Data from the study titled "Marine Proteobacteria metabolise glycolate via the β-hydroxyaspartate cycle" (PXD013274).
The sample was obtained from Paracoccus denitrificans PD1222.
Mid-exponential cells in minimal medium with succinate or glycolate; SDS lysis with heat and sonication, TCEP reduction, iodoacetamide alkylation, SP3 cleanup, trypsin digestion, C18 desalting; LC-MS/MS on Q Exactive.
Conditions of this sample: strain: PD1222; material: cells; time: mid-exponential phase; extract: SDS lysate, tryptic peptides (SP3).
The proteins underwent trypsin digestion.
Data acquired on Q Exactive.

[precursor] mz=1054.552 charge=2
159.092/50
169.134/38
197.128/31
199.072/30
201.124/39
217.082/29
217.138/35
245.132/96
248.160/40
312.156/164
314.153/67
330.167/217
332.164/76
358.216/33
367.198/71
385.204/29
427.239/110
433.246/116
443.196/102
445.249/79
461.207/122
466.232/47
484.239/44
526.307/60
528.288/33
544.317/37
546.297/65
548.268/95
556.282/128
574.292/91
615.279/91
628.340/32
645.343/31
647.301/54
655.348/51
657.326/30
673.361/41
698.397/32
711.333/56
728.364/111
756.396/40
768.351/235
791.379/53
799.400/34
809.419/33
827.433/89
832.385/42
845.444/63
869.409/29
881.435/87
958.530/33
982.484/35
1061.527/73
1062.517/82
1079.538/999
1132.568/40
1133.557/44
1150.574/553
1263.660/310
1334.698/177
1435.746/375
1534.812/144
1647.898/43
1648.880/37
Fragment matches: 248.160 y2 +TK, 548.268 y5 +DNA, 711.333 y6 +Y, 768.351 y7 +G, 881.435 y8 +I, 982.484 y9 +T, 1079.538 y10 +P, 1150.574 y11 +A, 1263.660 y12 +L, 1334.698 y13 +A, 1435.746 y14 +T, 1534.812 y15 +V, 1647.898 y16 +L, 217.082 b2 +ES, 330.167 b3 +L, 461.207 b4 +M, 574.292 b5 +L, 673.361 b6 +V, 845.444 b8 +TA, 958.530 b9 +L, 1061.527 y10-H2O, 1062.517 y10-NH3, 1132.568 y11-H2O, 1133.557 y11-NH3, 199.072 b2-H2O, 312.156 b3-H2O, 443.196 b4-H2O, 556.282 b5-H2O, 655.348 b6-H2O, 756.396 b7-H2O, 827.433 b8-H2O, 546.297 a5, 201.124 internal SL, 217.138 internal LM-CO, 245.132 internal LM, 314.153 internal SLM-H2O, 332.164 internal SLM, 358.216 internal LML, 445.249 internal SLML, 647.301 internal PTIGYD
Likeliest peptide: ESLMLVTALAPTIGYDNATK
ID confidence: 99%
Modifications: none
Theoretical neutral mass: 2107.0871 Da
Intensity explained: 81%
Bond coverage: 15 of 19
Source protein: Fumarate hydratase class II (fumC, A1B3A9)
Location: 405-424
Organism: Paracoccus denitrificans
Stretches of unproven order: E1-S2, D16-A18, T19-K20